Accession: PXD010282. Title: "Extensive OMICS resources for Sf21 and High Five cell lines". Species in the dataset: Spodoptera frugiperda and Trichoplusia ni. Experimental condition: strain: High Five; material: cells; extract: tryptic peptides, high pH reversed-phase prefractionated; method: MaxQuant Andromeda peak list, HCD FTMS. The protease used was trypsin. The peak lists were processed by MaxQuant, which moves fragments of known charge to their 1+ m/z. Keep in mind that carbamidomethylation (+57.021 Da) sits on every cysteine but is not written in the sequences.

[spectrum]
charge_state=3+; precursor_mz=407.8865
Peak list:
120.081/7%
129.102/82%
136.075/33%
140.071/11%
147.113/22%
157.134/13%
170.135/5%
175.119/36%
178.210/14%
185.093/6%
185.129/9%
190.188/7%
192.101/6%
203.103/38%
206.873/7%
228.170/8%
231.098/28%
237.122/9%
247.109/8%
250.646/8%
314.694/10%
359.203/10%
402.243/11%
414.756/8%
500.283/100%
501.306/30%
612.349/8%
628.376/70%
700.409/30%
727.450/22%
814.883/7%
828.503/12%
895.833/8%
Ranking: {"TEYTVKPVER": 0.99}
Modified residues: none; Formula: C54H88N14O18; Calculated mass: 1220.6401 Da; Precursor mass error: -2.0 ppm; Intensity explained: 54%; Bond coverage: 6 of 9; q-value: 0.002; Source protein: Titin isoform X1 (LOC113495447, A0A7E5VNR1); Position in protein: 1712-1721; Organism: Trichoplusia ni
Peak annotations:
m/z 136.075: imm. Y
m/z 175.119: y1
m/z 203.103: a2
m/z 228.170: int. VK
m/z 231.098: b2
m/z 250.646: y4^2+
m/z 314.694: y5^2+
m/z 414.756: y7^2+
m/z 500.283: y4
m/z 628.376: y5
m/z 727.450: y6
m/z 828.503: y7